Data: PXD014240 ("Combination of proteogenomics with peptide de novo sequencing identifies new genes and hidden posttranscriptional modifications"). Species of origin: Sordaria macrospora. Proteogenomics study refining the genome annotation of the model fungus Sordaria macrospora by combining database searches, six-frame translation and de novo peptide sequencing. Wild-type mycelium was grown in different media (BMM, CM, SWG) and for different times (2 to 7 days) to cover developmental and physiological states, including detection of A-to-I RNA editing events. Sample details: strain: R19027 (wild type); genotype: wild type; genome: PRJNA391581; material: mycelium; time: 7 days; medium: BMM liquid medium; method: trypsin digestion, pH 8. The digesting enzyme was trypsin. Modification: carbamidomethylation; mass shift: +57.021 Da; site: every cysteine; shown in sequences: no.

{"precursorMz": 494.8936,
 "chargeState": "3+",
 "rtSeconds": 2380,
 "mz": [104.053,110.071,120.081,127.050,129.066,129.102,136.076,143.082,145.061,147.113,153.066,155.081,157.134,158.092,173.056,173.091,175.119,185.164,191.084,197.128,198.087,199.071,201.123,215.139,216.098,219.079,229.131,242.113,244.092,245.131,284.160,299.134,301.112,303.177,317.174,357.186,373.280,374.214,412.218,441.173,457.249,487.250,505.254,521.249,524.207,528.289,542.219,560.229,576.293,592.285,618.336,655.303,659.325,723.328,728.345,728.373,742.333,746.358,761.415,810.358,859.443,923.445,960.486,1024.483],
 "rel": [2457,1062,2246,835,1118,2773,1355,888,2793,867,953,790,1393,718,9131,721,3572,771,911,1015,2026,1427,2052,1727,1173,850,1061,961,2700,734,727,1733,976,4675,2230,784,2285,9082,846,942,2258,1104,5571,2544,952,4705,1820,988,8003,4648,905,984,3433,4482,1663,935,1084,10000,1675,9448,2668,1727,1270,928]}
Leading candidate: DGAGSATLSM[Oxidation]AMAGAR
Reliability: 0.55
Lower-ranked matches: DGAGSATLSMAM[Oxidation]AGAR (confidence 0.45)
These differ only in where the modification sits.
Protein match: Malate dehydrogenase (SMACR_08400, A0A8S8ZBS2); Location: 234-249; Taxon: Sordaria macrospora; Observed mass: 1481.659 Da
Peak identities (first sequence): 104.053 -> immonium M | 129.066 -> GA internal | 145.061 -> a2 | 155.081 -> AT-H2O internal | 158.092 -> y1-NH3 | 173.056 -> b2 | 173.091 -> AT internal | 175.119 -> y1 | 191.084 -> M[Oxidation]A-CO internal | 197.128 -> TL-H2O internal | 201.123 -> LS internal | 215.139 -> TL internal | 216.098 -> a3 | 219.079 -> M[Oxidation]A internal | 229.131 -> y2-NH3 | 244.092 -> b3 | 301.112 -> b4 | 303.177 -> y3 | 357.186 -> y4-NH3 | 374.214 -> y4 | 441.173 -> b6-H2O | 505.254 -> y5 | 542.219 -> b7-H2O | 560.229 -> b7 | 576.293 -> y6 | 655.303 -> b8-H2O | 659.325 -> y7-CH4SO | 723.328 -> y7 | 742.333 -> b9-H2O | 746.358 -> y8-CH4SO | 810.358 -> y8 | 859.443 -> y9-CH4SO | 923.445 -> y9 | 960.486 -> y10-CH4SO | 1024.483 -> y10